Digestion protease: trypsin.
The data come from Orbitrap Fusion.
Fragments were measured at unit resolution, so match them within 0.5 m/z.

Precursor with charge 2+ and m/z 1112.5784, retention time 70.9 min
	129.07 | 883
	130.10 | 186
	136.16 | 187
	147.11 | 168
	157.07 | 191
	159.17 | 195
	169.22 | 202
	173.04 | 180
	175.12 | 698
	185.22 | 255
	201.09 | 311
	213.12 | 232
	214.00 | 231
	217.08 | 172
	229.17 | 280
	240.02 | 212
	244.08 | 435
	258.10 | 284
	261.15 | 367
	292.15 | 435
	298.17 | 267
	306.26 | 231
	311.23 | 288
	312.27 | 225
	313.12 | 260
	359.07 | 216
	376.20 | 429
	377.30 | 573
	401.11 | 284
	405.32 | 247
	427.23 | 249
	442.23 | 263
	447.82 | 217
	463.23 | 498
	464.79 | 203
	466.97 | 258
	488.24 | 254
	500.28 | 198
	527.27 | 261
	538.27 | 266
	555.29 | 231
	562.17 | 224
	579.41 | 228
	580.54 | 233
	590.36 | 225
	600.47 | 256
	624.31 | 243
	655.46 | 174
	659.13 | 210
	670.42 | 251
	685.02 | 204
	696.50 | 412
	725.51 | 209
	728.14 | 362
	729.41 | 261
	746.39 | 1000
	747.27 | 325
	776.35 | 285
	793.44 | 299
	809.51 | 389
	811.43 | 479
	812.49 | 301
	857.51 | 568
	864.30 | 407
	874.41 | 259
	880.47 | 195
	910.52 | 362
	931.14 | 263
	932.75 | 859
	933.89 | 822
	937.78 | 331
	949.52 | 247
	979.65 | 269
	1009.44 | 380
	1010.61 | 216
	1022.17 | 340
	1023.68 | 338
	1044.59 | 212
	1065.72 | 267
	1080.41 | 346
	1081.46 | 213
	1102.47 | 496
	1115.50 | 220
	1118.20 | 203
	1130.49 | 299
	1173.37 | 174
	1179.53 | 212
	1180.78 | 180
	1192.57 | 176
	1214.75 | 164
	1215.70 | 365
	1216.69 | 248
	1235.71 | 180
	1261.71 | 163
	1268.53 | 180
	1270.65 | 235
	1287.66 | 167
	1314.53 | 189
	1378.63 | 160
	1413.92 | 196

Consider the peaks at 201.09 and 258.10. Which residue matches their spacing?
The gap comes to 57.01. The residue that fits is glycine (G), residue mass 57.02.

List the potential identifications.
VTGFYKDVVLLDQPSVSDNK, 99%

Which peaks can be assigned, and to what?
746.39 → y7
129.07 → y1-H2O
463.23 → y4
1102.47 → y10
811.43 → b7
376.20 → y3
696.50 → b6
1009.44 → b9
261.15 → y2
1215.70 → y11
910.52 → b8
747.27 → y7 isotope
201.09 → b2
812.49 → b7 isotope
793.44 → b7-H2O
258.10 → b3
729.41 → y7-NH3
874.41 → y8
1216.69 → y11 isotope
405.32 → b4
1010.61 → b9 isotope
1413.92 → y13
136.16 → imm(Y)
1235.71 → b11
147.11 → y1

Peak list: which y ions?
y1, y2, y3, y4, y7, y8, y10, y11 and y13.

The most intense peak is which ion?
Ion y7 is the peak at m/z 746.39: the last 7 residues (PSVSDNK), charge 1+.